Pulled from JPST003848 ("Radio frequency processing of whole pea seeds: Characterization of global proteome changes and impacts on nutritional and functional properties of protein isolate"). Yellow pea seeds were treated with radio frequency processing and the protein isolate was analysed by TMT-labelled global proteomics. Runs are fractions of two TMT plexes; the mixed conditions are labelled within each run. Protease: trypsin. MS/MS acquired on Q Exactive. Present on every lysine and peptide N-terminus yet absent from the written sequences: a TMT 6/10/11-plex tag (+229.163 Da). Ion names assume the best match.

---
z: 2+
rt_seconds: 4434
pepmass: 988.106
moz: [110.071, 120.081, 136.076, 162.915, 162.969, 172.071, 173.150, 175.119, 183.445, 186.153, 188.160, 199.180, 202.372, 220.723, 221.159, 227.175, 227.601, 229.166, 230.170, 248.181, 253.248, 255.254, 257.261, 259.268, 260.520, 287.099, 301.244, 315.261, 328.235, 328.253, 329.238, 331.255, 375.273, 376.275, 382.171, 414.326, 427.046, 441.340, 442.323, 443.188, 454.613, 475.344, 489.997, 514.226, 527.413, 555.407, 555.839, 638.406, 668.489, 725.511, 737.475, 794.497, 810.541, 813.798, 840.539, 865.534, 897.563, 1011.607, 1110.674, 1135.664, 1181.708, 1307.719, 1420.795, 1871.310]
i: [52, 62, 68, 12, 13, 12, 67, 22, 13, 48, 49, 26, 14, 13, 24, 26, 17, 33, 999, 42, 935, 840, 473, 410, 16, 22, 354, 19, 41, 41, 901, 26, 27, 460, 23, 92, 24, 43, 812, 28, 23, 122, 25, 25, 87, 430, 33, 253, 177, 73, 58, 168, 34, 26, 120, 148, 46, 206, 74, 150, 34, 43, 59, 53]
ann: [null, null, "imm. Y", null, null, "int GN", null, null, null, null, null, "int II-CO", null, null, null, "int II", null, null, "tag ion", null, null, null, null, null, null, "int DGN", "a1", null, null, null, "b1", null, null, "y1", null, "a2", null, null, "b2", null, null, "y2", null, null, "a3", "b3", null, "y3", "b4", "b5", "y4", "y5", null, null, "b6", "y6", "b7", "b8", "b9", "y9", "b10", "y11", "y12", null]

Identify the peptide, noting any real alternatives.
VIILGDGNVAGVYVK
Est. probability: 0.99

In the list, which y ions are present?
y1, y2, y3, y4, y5, y6, y9, y11 and y12.

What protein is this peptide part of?
Phenylcoumaran benzylic ether reductase Betv6 (KIW84_024590, A0A9D5BCX8, Pisum sativum), residues 176 to 190.